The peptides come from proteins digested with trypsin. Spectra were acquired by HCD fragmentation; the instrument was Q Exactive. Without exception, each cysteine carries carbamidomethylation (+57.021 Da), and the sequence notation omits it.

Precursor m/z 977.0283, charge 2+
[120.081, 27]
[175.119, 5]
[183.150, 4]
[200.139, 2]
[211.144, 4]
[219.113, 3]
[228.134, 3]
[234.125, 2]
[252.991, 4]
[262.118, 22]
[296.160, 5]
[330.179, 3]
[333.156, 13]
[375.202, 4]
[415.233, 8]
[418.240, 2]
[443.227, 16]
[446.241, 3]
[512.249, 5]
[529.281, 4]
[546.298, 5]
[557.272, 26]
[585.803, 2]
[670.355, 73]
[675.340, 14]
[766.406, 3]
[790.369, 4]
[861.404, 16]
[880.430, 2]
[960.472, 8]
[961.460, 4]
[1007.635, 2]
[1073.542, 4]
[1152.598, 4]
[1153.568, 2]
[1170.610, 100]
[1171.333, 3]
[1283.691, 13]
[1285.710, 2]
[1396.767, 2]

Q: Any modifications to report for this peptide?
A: Yes. On the peptide: cyclisation to pyroglutamate on the N-terminus.

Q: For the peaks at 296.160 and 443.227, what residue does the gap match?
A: Gap 147.067: phenylalanine (F), residue mass 147.068.

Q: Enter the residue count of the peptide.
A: 18 residues.

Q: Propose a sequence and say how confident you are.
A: [Gln->pyro-Glu]-QLAFNLLPLVADEQGSVR
Confidence: 0.99

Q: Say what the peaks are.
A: y1 175.119, y4 418.240, y5 546.298, y6 675.340, y7 790.369, y8 861.404, y9 960.472, y11 1170.610, y11 2+ 585.803, y12 1283.691, y13 1396.767, b3 296.160, b4 443.227, b5 557.272, b6 670.355, y11-H2O 1152.598, b7-NH3 766.406, a4 415.233, internal LP-CO 183.150, internal NL-CO 200.139, internal LP 211.144, internal AF 219.113, internal NL 228.134, internal FN-CO 234.125, internal FN 262.118, internal AFN 333.156, internal FNL 375.202, internal LAFN 446.241, imm. F 120.081

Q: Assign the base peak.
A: That's y11 at m/z 1170.610, in other words the last 11 residues (PLVADEQGSVR), charge 1+.